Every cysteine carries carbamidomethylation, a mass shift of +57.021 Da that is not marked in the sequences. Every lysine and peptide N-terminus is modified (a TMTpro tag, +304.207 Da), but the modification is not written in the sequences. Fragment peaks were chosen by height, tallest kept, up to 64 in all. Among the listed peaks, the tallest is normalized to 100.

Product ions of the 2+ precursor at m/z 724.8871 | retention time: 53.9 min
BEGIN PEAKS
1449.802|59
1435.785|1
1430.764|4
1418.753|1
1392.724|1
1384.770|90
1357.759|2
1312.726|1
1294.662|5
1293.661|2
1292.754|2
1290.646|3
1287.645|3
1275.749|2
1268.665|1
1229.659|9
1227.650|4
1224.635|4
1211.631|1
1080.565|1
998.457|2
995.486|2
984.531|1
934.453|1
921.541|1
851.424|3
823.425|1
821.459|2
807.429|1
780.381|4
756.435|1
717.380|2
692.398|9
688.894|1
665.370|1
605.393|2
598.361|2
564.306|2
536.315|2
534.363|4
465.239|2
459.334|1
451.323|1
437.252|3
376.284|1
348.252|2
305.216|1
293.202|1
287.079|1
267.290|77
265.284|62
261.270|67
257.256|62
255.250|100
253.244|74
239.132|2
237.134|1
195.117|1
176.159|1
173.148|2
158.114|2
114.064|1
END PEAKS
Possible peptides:
1. CVESAM(+15.99)K: probable
Modified residues: oxidation on M6; Monoisotopic mass: 1447.7660 Da; Precursor mass error: -4.4 ppm; Backbone bonds with an ion: 6 of 6; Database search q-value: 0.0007; Neutral mass: 1447.760 Da
Peaks accounted for: 451.323 [y1], 598.361 [y2], 756.435 [y4], 984.531 [y6], 465.239 [b1], 564.306 [b2], 780.381 [b4], 851.424 [b5], 998.457 [b6], 605.393 [y3-64], 934.453 [b6-64], 437.252 [a1], 536.315 [a2], 665.370 [a3], 823.425 [a5], 305.216 [tag ion]

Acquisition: Sample source (organism): Cricetulus griseus. Sample conditions: run type: fraction series; strain: CHO-K1 GS; material: cells; extract: tryptic peptides, high pH reversed-phase fraction; fraction: fraction 3. Proteins were cut into peptides with trypsin. MS/MS acquired on timsTOF Pro.